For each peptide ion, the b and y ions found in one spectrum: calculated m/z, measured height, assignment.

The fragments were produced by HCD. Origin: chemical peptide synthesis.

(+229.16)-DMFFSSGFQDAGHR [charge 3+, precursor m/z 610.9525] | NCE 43
175.1190 [67%] (y1)
220.6219 [5%] (y4 2+)
312.1779 [6%] (y2)
345.1971 [51%] (b1)
369.1993 [12%] (y3)
440.2365 [64%] (y4)
476.2376 [87%] (b2)
555.2634 [31%] (y5)
623.3060 [100%] (b3)
683.3220 [17%] (y6)
770.3745 [26%] (b4)
830.3904 [9%] (y7)
857.4065 [9%] (b5)
887.4119 [7%] (y8)
944.4385 [6%] (b6)
974.4438 [7%] (y9)
1001.4600 [7%] (b7)
1061.4760 [6%] (y10)

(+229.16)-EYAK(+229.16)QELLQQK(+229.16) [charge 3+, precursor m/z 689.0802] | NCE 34
359.2128 [30%] (b1)
376.2757 [40%] (y1)
475.7892 [20%] (b4 2+)
504.3343 [40%] (y2)
522.2761 [10%] (b2)
539.8185 [30%] (b5 2+)
604.3398 [100%] (b6 2+)
632.3929 [40%] (y3)
660.8818 [70%] (b7 2+)
717.4238 [40%] (b8 2+)
745.4769 [30%] (y4)
781.4531 [20%] (b9 2+)
845.4824 [10%] (b10 2+)
854.0139 [20%] (y10 2+)
858.5610 [20%] (y5)

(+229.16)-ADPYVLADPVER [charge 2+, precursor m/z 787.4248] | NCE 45
175.1190 [50%] (y1)
301.2073 [20%] (b1)
304.1616 [6%] (y2)
403.2299 [2%] (y3)
416.2343 [73%] (b2)
500.2827 [100%] (y4)
513.2870 [9%] (b3)
676.3503 [19%] (b4)
775.4188 [10%] (b5)
888.5028 [2%] (b6)
1074.5669 [2%] (b8)
1158.6154 [3%] (y10)

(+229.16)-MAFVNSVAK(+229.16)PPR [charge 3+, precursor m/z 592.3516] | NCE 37
175.1190 [44%] (y1)
272.1717 [9%] (y2)
361.2107 [35%] (b1)
363.7448 [6%] (y4 2+)
369.2245 [84%] (y3)
399.2634 [18%] (y5 2+)
432.2478 [40%] (b2)
448.7976 [12%] (y6 2+)
492.3136 [13%] (y7 2+)
549.3351 [20%] (y8 2+)
579.3162 [98%] (b3)
598.8693 [11%] (y9 2+)
672.4035 [25%] (y10 2+)
678.3846 [55%] (b4)
703.9152 [100%] (b9 2+)
707.9221 [39%] (y11 2+)
726.4824 [18%] (y4)
792.4276 [37%] (b5)
797.5195 [51%] (y5)
879.4596 [30%] (b6)
896.5879 [14%] (y6)
978.5280 [12%] (b7)
983.6199 [20%] (y7)
1049.5651 [13%] (b8)
1097.6628 [37%] (y8)
1196.7313 [18%] (y9)
1343.7997 [7%] (y10)

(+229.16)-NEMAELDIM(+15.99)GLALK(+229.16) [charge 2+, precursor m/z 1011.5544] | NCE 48
344.2131 [66%] (b1)
376.2757 [54%] (y1)
473.2557 [100%] (b2)
489.3598 [20%] (y2)
560.3969 [11%] (y3)
604.2962 [52%] (b3)
673.4810 [4%] (y4)
675.3333 [34%] (b4)
730.5024 [5%] (y5)
804.3759 [34%] (b5)
917.4600 [7%] (b6)
1032.4869 [27%] (b7)
1145.5710 [1%] (b8)

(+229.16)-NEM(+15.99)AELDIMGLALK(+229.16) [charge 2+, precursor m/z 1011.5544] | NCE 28
344.2131 [18%] (b1)
376.2757 [100%] (y1)
473.2557 [25%] (b2)
489.3598 [40%] (y2)
560.3969 [37%] (y3)
620.2911 [7%] (b3)
673.4810 [7%] (y4)
691.3282 [6%] (b4)
730.5024 [37%] (y5)
775.4302 [18%] (y12 2+)
820.3708 [19%] (b5)
861.5429 [27%] (y6)
933.4549 [20%] (b6)
974.6270 [52%] (y7)
1048.4818 [38%] (b7)
1089.6539 [16%] (y8)
1161.5659 [13%] (b8)
1202.7380 [8%] (y9)
1402.8177 [5%] (y11)
1462.7119 [17%] (b11)

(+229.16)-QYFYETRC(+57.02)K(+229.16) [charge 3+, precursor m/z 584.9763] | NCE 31
120.0811 [3%] (immonium F)
268.6568 [2%] (y2 2+)
346.7074 [2%] (y3 2+)
358.2288 [10%] (b1)
376.2757 [9%] (y1)
397.2312 [100%] (y4 2+)
521.2921 [9%] (b2)
536.3064 [17%] (y2)
543.2842 [2%] (y6 2+)
609.3113 [6%] (b7 2+)
616.8184 [4%] (y7 2+)
668.3605 [17%] (b3)
689.3266 [2%] (b8 2+)
698.3500 [29%] (y8 2+)
831.4238 [13%] (b4)
960.4664 [38%] (b5)
1061.5142 [2%] (b6)

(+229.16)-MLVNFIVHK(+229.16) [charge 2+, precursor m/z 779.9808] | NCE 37
361.2107 [56%] (b1)
376.2757 [65%] (y1)
474.2948 [63%] (b2)
513.3347 [100%] (y2)
573.3632 [45%] (b3)
612.4031 [62%] (y3)
687.4061 [49%] (b4)
725.4871 [28%] (y4)
834.4745 [71%] (b5)
872.5555 [20%] (y5)
947.5586 [78%] (b6)
986.5984 [49%] (y6)
1046.6270 [72%] (b7)
1085.6669 [30%] (y7)
1183.6859 [15%] (b8)
1198.7510 [23%] (y8)

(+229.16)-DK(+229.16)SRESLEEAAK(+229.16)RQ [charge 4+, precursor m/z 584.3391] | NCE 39
147.0764 [25%] (y1)
345.1971 [50%] (b1)
351.7312 [6%] (b2 2+)
401.7585 [100%] (y5 2+)
466.2798 [81%] (y6 2+)
468.6013 [12%] (b8 3+)
473.2977 [19%] (b4 2+)
511.6155 [38%] (b9 3+)
530.8011 [12%] (y7 2+)
535.2946 [12%] (b10 3+)
537.8190 [25%] (b5 2+)
581.3350 [12%] (b6 2+)
587.3431 [12%] (y8 2+)
630.8591 [19%] (y9 2+)
664.0530 [38%] (y13 3+)
678.0596 [69%] (b12 3+)
695.3804 [19%] (y10 2+)
702.3984 [69%] (b8 2+)
766.9197 [56%] (b9 2+)
802.4382 [12%] (b10 2+)
837.9568 [6%] (b11 2+)

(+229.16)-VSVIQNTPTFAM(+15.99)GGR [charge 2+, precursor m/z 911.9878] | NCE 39
175.1190 [20%] (y1)
232.1404 [8%] (y2)
289.1619 [26%] (y3)
329.2386 [79%] (b1)
416.2707 [100%] (b2)
436.1973 [1%] (y4)
507.2344 [3%] (y5)
515.3391 [92%] (b3)
628.4232 [55%] (b4)
654.3028 [2%] (y6)
756.4817 [37%] (b5)
852.4033 [4%] (y8)
870.5247 [26%] (b6)
971.5723 [24%] (b7)
1169.6727 [3%] (b9)
1195.5525 [2%] (y11)
1387.7783 [2%] (b11)

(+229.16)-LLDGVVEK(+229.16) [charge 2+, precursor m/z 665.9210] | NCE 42
343.2543 [100%] (b1)
376.2757 [60%] (y1)
456.3383 [20%] (b2)
505.3183 [39%] (y2)
571.3653 [85%] (b3)
604.3867 [40%] (y3)
628.3867 [47%] (b4)
727.4551 [41%] (b5)
760.4766 [39%] (y5)
826.5236 [15%] (b6)
875.5035 [35%] (y6)
988.5876 [35%] (y7)

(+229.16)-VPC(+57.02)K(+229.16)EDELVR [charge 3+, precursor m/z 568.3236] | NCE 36
175.1190 [32%] (y1)
274.1874 [2%] (y2)
329.2386 [42%] (b1)
387.2714 [8%] (y3)
472.2936 [6%] (b4 2+)
516.3140 [26%] (y4)
536.8149 [6%] (b5 2+)
559.3243 [2%] (y7 2+)
586.3220 [1%] (b3)
594.3284 [32%] (b6 2+)
631.3409 [5%] (y5)
639.3397 [3%] (y8 2+)
658.8497 [39%] (b7 2+)
687.8661 [100%] (y9 2+)
715.3917 [25%] (b8 2+)
760.3835 [2%] (y6)
764.9259 [14%] (b9 2+)
1316.6920 [1%] (b7)
1374.7249 [3%] (y9)

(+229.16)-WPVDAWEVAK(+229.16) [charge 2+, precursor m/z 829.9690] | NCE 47
376.2757 [74%] (y1)
416.2495 [100%] (b1)
447.3128 [71%] (y2)
513.3023 [5%] (b2)
546.3813 [36%] (y3)
612.3707 [8%] (b3)
675.4238 [20%] (y4)
727.3976 [56%] (b4)
798.4348 [13%] (b5)
861.5032 [10%] (y5)
932.5403 [7%] (y6)
984.5141 [5%] (b6)
1047.5673 [3%] (y7)
1113.5566 [4%] (b7)
1243.6884 [2%] (y9)

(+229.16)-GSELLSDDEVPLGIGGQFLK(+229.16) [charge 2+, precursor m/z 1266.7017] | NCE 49
287.1917 [18%] (b1)
374.2237 [27%] (b2)
376.2757 [22%] (y1)
489.3598 [9%] (y2)
503.2663 [100%] (b3)
616.3503 [47%] (b4)
636.4282 [5%] (y3)
729.4344 [17%] (b5)
816.4664 [5%] (b6)
821.5082 [1%] (y5)
878.5297 [3%] (y6)
931.4934 [12%] (b7)
1046.5204 [29%] (b8)
1175.5630 [8%] (b9)
1274.6313 [2%] (b10)